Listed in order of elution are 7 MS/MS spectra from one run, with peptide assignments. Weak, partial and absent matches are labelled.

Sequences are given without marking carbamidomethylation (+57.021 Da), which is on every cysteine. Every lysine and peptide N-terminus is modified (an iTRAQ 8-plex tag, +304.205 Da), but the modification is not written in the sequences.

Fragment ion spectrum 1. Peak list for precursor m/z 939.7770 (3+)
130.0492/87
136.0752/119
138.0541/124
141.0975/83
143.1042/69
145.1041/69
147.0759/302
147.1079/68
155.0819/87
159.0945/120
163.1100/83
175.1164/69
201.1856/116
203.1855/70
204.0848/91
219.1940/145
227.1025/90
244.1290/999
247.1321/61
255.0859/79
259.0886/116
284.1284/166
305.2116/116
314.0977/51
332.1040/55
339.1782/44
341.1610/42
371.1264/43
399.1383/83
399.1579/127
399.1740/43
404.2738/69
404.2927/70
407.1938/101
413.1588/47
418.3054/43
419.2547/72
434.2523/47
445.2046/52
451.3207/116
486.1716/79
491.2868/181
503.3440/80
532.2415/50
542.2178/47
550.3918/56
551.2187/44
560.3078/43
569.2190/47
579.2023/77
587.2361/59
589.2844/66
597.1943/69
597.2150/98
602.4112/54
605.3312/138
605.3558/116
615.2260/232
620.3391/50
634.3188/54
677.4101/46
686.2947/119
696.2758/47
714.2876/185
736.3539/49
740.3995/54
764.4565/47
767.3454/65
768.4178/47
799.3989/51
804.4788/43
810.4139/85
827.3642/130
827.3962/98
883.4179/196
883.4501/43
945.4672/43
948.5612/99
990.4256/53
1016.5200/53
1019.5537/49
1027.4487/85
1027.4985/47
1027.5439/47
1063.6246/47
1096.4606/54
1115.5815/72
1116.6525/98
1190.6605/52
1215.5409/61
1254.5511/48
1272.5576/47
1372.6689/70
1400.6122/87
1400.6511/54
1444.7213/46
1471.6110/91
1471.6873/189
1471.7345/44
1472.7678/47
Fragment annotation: 244.1290 (y2+), 147.0759 (y1+), 615.2260 (internal-PGEDSE), 883.4179 (b4+), 1471.6873 (b11+), 491.2868 (b1+), 605.3312 (b2+), 159.0945 (imm W), 136.0752 (imm Y), 305.2116 (intact tag), 407.1938 (y3+), 227.1025 (y2-NH3+), 130.0492 (y1-NH3+), 1215.5409 (b8+), 1400.6511 (b10+), 740.3995 (a3+), 1254.5511 (b9-H2O+), 1027.4985 (b6+), 1272.5576 (b9+)
Proposed peptide: WNYDGSSTGQAPGEDSEVILYPQ (99%)
Precursor error: +0.3 ppm | Bond coverage: 11 of 22

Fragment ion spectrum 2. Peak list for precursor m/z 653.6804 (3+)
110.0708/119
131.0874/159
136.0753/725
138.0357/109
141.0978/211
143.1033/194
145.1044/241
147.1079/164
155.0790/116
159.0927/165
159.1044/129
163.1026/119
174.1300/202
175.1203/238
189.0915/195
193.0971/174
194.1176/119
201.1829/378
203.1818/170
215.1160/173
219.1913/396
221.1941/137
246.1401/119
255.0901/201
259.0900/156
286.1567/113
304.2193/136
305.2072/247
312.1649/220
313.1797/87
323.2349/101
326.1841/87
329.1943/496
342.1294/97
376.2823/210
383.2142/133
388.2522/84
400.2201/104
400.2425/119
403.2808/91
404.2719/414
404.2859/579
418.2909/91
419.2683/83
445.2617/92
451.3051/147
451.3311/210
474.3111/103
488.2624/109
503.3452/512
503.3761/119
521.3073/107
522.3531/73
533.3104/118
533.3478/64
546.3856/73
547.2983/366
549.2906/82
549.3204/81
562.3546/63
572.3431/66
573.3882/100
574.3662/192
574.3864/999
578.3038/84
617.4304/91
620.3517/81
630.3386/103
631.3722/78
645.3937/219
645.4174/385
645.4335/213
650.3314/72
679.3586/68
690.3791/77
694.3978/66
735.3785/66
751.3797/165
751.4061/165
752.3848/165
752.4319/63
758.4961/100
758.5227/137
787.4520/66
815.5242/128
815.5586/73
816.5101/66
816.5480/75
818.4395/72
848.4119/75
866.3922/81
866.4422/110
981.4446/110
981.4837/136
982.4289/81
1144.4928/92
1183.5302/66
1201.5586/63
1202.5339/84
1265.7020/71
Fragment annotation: 574.3864 (b3+), 136.0753 (imm Y), 404.2859 (b1+), 503.3452 (b2+), 329.1943 (y3+), 645.4174 (b4+), 547.2983 (y5+), 175.1203 (y1+), 312.1649 (y3-NH3+), 376.2823 (a1+), 215.1160 (y2-NH3+), 751.3797 (y7+), 815.5242 (b6+), 981.4446 (y9+), 758.4961 (b5+), 1144.4928 (y10+), 617.4304 (a4+), 546.3856 (a3+), 1183.5302 (y11-H2O+)
Proposed peptide: VVAALGYDN[+0.9840]GFFAPGR (90%)
Precursor error: -0.6 ppm | Bond coverage: 11 of 15 | From protein: Beta-glucosidase (Ahy_B05g075276, A0A444Z0X0) | Location: 213-228

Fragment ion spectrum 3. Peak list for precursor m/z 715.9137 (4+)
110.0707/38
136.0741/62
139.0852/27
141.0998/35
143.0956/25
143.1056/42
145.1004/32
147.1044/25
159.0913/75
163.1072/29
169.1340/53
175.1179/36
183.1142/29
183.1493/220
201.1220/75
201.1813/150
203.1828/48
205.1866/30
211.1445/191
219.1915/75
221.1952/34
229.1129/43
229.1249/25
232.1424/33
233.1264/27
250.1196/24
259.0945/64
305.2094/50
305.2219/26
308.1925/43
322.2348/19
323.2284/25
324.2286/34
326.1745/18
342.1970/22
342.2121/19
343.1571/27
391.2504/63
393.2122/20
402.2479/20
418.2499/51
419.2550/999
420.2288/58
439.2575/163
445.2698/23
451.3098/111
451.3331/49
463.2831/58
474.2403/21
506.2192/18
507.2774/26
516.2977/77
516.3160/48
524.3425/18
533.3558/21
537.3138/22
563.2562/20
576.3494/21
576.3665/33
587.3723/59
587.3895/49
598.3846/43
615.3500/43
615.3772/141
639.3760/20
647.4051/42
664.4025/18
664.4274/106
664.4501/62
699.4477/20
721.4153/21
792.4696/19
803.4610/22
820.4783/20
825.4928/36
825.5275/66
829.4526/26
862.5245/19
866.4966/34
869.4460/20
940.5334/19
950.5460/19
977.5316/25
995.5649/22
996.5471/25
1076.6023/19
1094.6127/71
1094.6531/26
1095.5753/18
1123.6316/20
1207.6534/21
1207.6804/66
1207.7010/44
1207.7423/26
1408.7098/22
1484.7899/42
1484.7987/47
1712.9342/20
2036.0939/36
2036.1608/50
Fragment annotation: 419.2550 (b1+), 439.2575 (internal-PLID), 615.3772 (b3+), 451.3098 (y1+), 1094.6127 (y7+), 825.5275 (b5+), 664.4501 (y3+), 136.0741 (imm Y), 2036.1608 (y15+), 587.3895 (a3+), 516.3160 (b2+), 1484.7987 (y10+), 1207.7010 (y8+), 647.4051 (y3-NH3+), 866.4966 (y5+), 324.2286 (internal-IPL), 977.5316 (y6-H2O+), 1712.9342 (y12+), 1123.6316 (y17++), 1076.6023 (y7-H2O+)
Proposed peptide: NPVPIPLIDINYLVESDGRK (99%)
Precursor error: -2.2 ppm | Bond coverage: 11 of 19

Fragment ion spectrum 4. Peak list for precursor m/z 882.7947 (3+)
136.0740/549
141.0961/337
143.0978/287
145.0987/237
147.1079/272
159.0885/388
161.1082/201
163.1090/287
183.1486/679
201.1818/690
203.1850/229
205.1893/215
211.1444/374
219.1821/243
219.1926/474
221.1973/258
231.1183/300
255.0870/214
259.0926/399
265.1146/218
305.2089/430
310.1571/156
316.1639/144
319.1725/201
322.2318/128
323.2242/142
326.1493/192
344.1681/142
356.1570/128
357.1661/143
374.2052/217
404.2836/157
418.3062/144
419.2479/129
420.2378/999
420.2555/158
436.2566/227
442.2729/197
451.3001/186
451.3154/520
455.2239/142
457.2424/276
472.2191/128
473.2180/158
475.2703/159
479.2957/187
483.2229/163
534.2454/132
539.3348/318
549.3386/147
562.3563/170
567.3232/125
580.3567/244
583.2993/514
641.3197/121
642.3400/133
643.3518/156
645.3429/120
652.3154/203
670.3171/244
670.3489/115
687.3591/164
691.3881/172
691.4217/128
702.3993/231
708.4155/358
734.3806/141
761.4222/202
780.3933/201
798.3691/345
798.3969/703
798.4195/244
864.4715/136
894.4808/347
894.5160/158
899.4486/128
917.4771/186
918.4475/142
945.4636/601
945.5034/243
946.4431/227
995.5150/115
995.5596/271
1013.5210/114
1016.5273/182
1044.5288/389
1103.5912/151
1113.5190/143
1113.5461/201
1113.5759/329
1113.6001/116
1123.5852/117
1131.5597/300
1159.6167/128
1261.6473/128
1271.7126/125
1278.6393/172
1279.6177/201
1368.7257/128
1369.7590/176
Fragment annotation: 420.2378 (b1+), 798.3969 (b4+), 945.4636 (b5+), 136.0740 (imm Y), 451.3154 (y1+), 583.2993 (b2+), 1044.5288 (b6+), 708.4155 (y3+), 1131.5597 (b7+), 995.5596 (y5+), 580.3567 (y2+), 374.2052 (internal-PIY), 652.3154 (b3-H2O+), 1113.5461 (b7-H2O+), 780.3933 (b4-H2O+), 1016.5273 (a6+), 691.3881 (y3-NH3+), 1278.6393 (b8+), 562.3563 (y2-H2O+), 894.5160 (y4+), 642.3400 (a3+), 1368.7257 (y8+), 1271.7126 (y7+)
Proposed peptide: N[+0.9840]YSQFVSFPIYTWQEK (99%)
Precursor error: -0.2 ppm | Bond coverage: 13 of 15

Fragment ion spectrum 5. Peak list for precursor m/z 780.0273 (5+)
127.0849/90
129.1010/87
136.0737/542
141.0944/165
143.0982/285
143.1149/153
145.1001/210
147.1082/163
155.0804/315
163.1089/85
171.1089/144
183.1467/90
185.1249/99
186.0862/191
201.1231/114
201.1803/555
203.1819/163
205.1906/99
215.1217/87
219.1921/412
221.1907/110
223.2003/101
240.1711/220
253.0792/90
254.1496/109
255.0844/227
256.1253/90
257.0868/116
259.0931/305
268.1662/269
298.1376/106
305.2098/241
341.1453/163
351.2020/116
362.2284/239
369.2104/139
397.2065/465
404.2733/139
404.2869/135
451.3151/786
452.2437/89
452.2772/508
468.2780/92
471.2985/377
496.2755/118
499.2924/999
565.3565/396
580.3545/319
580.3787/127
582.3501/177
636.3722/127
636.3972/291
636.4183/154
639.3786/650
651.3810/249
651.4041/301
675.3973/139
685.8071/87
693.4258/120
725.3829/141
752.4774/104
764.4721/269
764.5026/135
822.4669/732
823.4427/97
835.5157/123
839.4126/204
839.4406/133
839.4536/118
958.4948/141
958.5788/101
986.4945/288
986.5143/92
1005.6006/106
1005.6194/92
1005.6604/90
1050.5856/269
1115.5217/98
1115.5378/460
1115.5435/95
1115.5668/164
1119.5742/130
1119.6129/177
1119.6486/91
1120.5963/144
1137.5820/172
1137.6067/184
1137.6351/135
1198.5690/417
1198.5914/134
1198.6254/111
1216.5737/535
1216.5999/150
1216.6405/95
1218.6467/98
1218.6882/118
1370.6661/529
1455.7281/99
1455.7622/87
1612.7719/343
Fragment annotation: 499.2924 (b2+), 451.3151 (y1+), 1370.6661 (b10+), 397.2065 (internal-PGIE), 1198.5690 (b8-H2O+), 471.2985 (a2+), 1612.7719 (b12+), 580.3545 (y2+), 651.4041 (y3+), 636.3972 (y10-H2O++), 986.4945 (b6+), 268.1662 (internal-PGI), 764.4721 (y4+), 305.2098 (intact tag), 362.2284 (b1+), 341.1453 (internal-PEN), 1216.5999 (b8+), 725.3829 (b4+), 958.4948 (a6+), 369.2104 (internal-TPGI), 839.4406 (b5+), 1119.5742 (b19++), 835.5157 (y5+), 496.2755 (internal-PGIEV), 1115.5435 (b7+), 1005.6194 (y7+)
Proposed peptide: GHPENFETPGIEVTTGPLGQGIANAVGLALAEK (99%)
Precursor error: +1.5 ppm | Bond coverage: 16 of 32

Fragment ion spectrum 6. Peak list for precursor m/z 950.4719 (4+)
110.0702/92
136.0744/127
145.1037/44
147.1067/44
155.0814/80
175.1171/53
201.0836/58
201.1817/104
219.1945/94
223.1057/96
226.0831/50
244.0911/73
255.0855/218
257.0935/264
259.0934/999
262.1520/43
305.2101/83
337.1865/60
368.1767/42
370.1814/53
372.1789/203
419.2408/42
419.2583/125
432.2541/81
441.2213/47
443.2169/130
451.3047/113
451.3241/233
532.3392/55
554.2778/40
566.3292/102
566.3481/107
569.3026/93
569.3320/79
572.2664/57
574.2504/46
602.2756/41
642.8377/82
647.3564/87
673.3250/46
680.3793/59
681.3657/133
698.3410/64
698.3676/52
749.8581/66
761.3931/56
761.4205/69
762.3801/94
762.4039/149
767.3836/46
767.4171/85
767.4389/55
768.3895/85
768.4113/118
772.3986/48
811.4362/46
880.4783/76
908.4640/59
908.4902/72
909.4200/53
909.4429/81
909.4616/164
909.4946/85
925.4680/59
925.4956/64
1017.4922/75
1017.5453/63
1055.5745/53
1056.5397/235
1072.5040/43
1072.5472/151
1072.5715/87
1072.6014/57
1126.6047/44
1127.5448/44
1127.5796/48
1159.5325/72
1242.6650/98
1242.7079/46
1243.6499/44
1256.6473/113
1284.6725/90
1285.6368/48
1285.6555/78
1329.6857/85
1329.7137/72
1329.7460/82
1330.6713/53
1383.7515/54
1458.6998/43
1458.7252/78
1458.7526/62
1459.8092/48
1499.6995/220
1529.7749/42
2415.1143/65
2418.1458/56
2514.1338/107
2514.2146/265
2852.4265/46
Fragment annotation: 1056.5397 (b6+), 451.3241 (y1+), 1499.6995 (b10+), 909.4616 (b5+), 762.4039 (b4+), 136.0744 (imm Y), 419.2583 (b1+), 566.3481 (y2+), 110.0702 (imm H), 1284.6725 (y9+), 647.3564 (b3+), 767.4171 (y4+), 642.8377 (y9++), 680.3793 (y3+), 532.3392 (b2+), 1383.7515 (y10+), 1127.5796 (b7+), 767.3836 (y18+++), 1127.5448 (y27+++), 368.1767 (internal-MHV)
Proposed peptide: NIDN[+0.9840]FFAENEMLAFSMHVVPGISYSNDK (98%)
Precursor error: +1.4 ppm | Bond coverage: 14 of 27 | From protein: Catalase (Ahy_A08g037744, A0A445BRP0) | Location: 311-338

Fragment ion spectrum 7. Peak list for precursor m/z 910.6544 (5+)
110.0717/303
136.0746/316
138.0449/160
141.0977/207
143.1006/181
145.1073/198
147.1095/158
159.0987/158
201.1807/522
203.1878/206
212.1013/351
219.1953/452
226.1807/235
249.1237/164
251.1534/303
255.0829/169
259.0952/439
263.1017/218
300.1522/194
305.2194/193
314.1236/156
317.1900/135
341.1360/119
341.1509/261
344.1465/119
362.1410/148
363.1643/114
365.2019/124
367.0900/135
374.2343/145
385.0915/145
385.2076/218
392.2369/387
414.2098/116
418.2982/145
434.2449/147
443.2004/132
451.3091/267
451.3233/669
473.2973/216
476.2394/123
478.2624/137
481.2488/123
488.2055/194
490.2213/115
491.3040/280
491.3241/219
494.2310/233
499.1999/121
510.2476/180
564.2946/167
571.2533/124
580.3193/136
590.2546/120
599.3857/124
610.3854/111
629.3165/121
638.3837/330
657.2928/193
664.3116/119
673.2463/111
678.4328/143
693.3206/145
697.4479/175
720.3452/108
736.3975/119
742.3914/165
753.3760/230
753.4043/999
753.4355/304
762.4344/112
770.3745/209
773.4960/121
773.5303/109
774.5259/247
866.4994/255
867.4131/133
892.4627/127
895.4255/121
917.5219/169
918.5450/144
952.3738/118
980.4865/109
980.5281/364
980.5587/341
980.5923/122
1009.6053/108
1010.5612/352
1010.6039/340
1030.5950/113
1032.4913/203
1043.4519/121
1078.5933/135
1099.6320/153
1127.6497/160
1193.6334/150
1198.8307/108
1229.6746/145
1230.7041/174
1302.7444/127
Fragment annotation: 753.4043 (b4+), 451.3233 (y1+), 392.2369 (b1+), 980.5281 (b6+), 1010.5612 (y6+), 638.3837 (b3+), 136.0746 (imm Y), 110.0717 (imm H), 491.3040 (b2+), 866.4994 (b5+), 473.2973 (b2-H2O+), 697.4479 (y3+), 363.1643 (internal-NFT), 610.3854 (a3+)
Proposed peptide: SVFDINFTPNEFDSFDDVFDLYEGGIHLPTDVFK selected as M+1 (50%); alternatively SVFDINFTPN[+0.9840]EFDSFDDVFDLYEGGIHLPTDVFK (10%)
The 1 Da shift has two readings: isotope or deamidation.

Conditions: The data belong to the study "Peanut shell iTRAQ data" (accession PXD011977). The sample derives from Arachis hypogaea. Sample conditions: run type: fraction series; material: shell; extract: high-pH reversed-phase peptide fraction; itraq channels: mixed treatment conditions. Proteins were cut into peptides with trypsin. The data come from TripleTOF 5600.